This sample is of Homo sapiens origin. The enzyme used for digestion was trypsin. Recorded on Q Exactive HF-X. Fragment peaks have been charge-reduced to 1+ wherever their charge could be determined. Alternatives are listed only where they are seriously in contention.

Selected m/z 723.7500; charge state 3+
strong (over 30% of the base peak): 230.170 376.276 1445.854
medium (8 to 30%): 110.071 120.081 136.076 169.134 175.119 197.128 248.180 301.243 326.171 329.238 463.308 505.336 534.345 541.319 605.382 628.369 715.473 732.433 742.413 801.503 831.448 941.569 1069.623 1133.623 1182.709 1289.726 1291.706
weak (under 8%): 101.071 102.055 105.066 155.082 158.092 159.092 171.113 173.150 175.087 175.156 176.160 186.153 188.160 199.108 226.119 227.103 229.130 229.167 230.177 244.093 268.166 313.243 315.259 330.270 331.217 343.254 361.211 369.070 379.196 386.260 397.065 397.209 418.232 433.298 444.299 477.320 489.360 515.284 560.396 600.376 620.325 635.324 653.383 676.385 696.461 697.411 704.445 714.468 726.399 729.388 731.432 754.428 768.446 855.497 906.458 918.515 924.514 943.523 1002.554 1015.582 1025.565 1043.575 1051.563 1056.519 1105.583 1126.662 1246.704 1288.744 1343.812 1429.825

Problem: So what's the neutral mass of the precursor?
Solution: 2168.228 Da = 3 × (m/z − 1.00728).

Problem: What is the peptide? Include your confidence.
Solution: (tmt)-MGPLNISTPVEPVAASK(tmt)
Confidence in the match: 99%

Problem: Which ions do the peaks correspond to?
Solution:
y1	376.276
y2	463.308
y3	534.345
y4	605.382
y5	704.445
y6	801.503
y9	1126.662
b1	361.211
b2	418.232
b3	515.284
b4	628.369
b5	742.413
b6	855.497
b8	1043.575
b7-18	924.514
b8-18	1025.565
a4	600.376
a8	1015.582
internal-GPL	268.166
internal-PVE	326.171
internal-EPVA	397.209
imm E	102.055
intact tag	230.170